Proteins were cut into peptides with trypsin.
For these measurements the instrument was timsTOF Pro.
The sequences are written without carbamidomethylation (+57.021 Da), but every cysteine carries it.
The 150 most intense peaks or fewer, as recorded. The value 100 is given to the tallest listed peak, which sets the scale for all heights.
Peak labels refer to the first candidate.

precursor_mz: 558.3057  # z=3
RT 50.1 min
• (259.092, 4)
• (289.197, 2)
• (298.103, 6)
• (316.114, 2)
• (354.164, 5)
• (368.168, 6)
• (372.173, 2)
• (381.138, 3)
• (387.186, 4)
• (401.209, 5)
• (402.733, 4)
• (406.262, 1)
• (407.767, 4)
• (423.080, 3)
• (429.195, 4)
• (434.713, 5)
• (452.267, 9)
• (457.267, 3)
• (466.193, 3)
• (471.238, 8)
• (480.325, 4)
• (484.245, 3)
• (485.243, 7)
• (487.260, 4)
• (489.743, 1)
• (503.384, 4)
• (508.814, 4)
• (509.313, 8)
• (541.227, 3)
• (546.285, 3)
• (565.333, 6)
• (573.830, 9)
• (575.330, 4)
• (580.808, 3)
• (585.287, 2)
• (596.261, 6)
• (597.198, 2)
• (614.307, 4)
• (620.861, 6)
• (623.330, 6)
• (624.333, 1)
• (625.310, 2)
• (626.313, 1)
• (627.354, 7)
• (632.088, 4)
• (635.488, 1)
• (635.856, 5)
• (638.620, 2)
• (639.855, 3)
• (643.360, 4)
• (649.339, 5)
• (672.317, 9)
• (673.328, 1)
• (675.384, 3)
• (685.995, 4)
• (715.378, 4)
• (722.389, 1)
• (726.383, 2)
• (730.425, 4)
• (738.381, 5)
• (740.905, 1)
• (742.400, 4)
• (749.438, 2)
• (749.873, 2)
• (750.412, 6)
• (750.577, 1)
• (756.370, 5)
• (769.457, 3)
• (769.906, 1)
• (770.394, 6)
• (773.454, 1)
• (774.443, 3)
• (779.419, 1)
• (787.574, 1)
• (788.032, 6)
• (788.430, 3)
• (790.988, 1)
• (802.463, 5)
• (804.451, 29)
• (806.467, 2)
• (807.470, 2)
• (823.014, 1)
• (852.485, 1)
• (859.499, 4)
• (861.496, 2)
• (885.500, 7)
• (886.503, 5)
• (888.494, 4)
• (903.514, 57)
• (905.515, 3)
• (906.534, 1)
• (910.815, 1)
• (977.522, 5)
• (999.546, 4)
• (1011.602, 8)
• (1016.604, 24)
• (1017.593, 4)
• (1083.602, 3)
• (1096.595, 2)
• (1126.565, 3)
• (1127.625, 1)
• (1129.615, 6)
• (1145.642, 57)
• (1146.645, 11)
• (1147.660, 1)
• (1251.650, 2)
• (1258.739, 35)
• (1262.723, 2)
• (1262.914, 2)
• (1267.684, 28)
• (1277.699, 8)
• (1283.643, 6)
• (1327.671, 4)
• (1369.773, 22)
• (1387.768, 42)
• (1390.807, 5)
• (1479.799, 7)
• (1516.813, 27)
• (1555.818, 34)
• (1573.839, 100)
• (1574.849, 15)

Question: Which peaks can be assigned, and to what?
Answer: {"1573.839": "y14+", "903.514": "y8+", "1145.642": "y10+", "1387.768": "y12+", "1258.739": "y11+", "1555.818": "y14-H2O+", "804.451": "y7+", "1516.813": "y13+", "1016.604": "y9+", "1369.773": "y12-H2O+", "1574.849": "y14+ iso1", "1146.645": "y10+ iso1", "452.267": "y8++", "885.500": "y8-H2O+", "298.103": "internal GEE-H2O", "770.394": "b7+", "620.861": "y11-H2O++", "750.412": "y13-NH3++", "886.503": "y8-H2O+ iso1", "354.164": "internal EEI-H2O", "402.733": "y7++", "259.092": "internal EE", "742.400": "a7+", "508.814": "y9++", "429.195": "internal GEEI", "316.114": "internal GEE", "372.173": "internal EEI", "1127.625": "y10-H2O+"}

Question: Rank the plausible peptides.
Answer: VGEEIEIVGIRETTK
Match confidence: secure